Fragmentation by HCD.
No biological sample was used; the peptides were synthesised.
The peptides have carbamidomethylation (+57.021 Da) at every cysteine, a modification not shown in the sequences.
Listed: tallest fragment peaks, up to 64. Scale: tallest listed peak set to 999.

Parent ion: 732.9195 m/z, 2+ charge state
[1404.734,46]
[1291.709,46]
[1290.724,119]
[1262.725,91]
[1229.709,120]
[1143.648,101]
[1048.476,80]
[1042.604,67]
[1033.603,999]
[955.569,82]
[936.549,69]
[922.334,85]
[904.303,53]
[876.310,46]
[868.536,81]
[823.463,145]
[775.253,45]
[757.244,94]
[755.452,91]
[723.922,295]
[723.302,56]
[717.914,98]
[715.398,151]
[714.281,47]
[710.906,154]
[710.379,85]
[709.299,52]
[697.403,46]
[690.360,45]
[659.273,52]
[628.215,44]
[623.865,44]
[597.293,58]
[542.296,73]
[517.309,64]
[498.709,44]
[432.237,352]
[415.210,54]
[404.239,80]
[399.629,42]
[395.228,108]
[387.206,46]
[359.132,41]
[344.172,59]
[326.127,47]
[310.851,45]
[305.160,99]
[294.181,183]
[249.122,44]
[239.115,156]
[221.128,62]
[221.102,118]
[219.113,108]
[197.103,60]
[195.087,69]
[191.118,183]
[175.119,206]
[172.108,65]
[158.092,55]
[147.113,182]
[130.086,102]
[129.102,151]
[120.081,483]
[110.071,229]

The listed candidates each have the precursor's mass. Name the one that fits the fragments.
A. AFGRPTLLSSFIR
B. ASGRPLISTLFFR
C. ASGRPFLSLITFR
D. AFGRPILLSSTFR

Choose D, AFGRPILLSSTFR. Per candidate, the matched b and y ions number 9 for A, 4 for B, 5 for C and 17 for D.

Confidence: high
Fragment annotation: 1033.603 y9, 120.081 imm F, 432.237 b4, 723.922 precursor-H2O^2+, 175.119 y1, 191.118 a2, 823.463 y7, 1229.709 y11-NH3, 1290.724 b12, 219.113 b2, 1143.648 b11, 305.160 y2-NH3, 1262.725 a12, 755.452 b7, 710.379 y6, 955.569 b9, 868.536 b8, 404.239 a4, 936.549 y8, 1042.604 b10, 517.309 y9^2+, 221.128 internal TF-CO, 597.293 y5, 158.092 y1-NH3, 415.210 b4-NH3, 697.403 y12^2+, 249.122 internal TF, 623.865 y11^2+